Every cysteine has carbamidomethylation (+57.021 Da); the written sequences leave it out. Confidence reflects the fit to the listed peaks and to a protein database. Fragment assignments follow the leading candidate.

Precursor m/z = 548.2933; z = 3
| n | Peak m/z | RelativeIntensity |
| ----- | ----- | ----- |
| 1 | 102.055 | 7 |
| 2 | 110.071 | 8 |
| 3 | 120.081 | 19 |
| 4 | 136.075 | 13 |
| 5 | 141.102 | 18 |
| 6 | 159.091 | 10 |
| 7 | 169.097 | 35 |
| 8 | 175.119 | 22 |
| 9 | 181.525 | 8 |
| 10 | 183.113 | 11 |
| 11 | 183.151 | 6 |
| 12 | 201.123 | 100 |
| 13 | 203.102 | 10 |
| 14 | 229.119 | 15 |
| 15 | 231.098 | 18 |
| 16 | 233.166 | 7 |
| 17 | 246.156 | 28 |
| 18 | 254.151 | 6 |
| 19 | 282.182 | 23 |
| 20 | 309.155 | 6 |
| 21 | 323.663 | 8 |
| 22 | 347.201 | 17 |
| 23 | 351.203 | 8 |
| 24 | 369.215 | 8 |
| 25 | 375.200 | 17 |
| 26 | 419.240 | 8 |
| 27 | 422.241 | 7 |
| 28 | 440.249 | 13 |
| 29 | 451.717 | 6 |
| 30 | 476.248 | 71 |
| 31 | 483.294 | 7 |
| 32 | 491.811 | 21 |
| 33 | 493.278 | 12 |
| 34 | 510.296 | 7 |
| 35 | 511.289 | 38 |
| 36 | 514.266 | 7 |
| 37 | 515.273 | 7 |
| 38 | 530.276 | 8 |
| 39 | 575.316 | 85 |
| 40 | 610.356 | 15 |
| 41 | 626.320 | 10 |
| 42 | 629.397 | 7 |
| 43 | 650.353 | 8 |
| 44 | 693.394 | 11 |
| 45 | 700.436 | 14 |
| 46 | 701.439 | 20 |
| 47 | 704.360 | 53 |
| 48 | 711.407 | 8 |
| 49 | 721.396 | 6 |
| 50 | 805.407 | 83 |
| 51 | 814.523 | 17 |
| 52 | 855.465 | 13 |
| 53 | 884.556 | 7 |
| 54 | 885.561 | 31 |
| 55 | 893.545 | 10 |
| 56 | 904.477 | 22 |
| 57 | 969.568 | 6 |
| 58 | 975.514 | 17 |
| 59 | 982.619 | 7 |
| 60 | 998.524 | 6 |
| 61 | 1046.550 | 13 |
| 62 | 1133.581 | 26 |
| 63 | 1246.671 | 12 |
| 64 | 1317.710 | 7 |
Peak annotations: 102.06 (imm. E); 141.10 (int. PA-CO); 169.10 (int. PA); 175.12 (y1); 201.12 (a2); 203.10 (int. TE-CO); 229.12 (b2); 231.10 (int. TE); 246.16 (y2); 282.18 (int. LPA); 369.22 (int. PALS); 375.20 (y3); 440.25 (int. PALSA); 476.25 (y4); 510.30 (b5); 511.29 (int. PALSAA); 575.32 (y5); 650.35 (b7-H2O); 704.36 (y6); 721.40 (b8-H2O); 805.41 (y7); 904.48 (y8); 975.51 (y9); 1046.55 (y10); 1133.58 (y11); 1246.67 (y12); 1317.71 (y13)
Ranked matches:
* DLPALSAAVTEVTEAR - firm, 99%
Modified residues: none | Matched intensity: 66% | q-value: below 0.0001 | Protein match: Uncharacterized protein (TGME49_278720, S8G199) | Protein positions: 559-574 | Observed mass: 1641.858 Da | Order taken from the database: D1-L2

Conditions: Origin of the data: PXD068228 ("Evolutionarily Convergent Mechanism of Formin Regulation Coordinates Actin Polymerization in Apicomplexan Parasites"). Source species: Toxoplasma gondii ME49. Recorded for this sample: strain: ME49; extract: in-gel tryptic digest. The peptides result from digestion with trypsin. Spectra were acquired on Orbitrap Eclipse.